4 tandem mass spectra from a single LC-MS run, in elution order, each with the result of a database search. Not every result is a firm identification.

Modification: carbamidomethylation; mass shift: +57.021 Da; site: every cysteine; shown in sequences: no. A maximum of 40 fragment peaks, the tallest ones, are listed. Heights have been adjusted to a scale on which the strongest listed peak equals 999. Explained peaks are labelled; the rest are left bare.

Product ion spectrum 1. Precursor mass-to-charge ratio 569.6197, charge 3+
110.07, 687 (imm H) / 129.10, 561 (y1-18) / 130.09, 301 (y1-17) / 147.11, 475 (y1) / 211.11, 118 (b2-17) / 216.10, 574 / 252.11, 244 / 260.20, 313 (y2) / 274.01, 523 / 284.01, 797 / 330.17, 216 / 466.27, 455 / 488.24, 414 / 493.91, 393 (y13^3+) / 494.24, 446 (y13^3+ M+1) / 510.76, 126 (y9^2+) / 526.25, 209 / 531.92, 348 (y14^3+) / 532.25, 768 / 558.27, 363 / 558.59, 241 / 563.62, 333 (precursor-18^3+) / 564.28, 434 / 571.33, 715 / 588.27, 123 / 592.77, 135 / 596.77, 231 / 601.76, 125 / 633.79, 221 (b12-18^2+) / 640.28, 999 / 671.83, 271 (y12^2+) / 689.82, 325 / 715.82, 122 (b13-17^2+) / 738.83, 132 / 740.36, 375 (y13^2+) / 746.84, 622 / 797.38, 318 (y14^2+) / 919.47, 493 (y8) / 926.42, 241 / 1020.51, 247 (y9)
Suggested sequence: INHANHTGSNHTYLK
How sure: 0.99
PTMs: none | Formula: C73H111N25O23 | Protein: Inner nuclear membrane protein Man1 (LEMD3, Q9Y2U8) | Position in protein: 424-438 | Species: Homo sapiens

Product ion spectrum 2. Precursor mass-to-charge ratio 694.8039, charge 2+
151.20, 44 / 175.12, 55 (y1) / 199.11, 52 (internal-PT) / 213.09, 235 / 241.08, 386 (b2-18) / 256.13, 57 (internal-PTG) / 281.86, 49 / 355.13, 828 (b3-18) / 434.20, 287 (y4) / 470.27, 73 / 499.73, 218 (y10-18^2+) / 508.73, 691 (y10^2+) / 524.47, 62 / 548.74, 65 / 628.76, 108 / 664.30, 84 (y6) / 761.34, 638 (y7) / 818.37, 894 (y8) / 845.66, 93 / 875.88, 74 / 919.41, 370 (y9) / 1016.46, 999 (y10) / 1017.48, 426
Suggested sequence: (+42.01)-SENPTGPTEGSDR
How sure: 0.99
PTMs: acetylation on the N-terminus | Formula: C54H85N17O26 | Protein: Lysophosphatidic acid receptor 1 (LPAR1, Q92633) | Position in protein: 331-343 | Species: Homo sapiens

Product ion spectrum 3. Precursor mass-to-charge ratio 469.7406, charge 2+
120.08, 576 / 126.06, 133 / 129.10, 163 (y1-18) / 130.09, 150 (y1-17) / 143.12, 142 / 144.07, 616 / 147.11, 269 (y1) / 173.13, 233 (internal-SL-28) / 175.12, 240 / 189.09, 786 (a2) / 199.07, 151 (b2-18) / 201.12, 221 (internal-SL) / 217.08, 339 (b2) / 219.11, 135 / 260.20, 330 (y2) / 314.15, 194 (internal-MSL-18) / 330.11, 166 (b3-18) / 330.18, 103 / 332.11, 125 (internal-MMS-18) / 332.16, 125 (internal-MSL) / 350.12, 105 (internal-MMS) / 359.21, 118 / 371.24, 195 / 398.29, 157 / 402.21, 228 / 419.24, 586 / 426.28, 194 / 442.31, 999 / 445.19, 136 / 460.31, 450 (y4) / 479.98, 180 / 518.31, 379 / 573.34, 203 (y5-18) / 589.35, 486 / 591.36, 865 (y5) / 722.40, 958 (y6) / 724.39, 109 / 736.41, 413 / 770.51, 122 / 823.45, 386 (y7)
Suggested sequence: DTMMSLLK
How sure: 0.99
PTMs: none | Formula: C39H71N9O13S2 | Protein: Lysophosphatidic acid receptor 1 (LPAR1, Q92633) | Position in protein: 251-258 | Species: Homo sapiens

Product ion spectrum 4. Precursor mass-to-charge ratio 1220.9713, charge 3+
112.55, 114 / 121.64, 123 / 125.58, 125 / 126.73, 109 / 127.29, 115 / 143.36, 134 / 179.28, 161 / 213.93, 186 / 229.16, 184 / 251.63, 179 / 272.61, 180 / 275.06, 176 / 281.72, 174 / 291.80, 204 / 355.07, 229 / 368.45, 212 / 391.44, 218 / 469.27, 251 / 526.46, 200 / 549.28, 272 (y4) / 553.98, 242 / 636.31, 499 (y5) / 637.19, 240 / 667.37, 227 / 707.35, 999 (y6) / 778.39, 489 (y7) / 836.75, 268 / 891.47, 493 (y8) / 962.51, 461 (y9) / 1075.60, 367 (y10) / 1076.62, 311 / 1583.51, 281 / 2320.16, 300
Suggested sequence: EYLAEIMFESFNVPGLYIAVQAVLALAASWTSR picked at isotope +1
How sure: 0.55
Could also be: anything else, 0.45

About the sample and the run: The sample is from Homo sapiens. Protease for the digest: trypsin. Peptides were fragmented with HCD.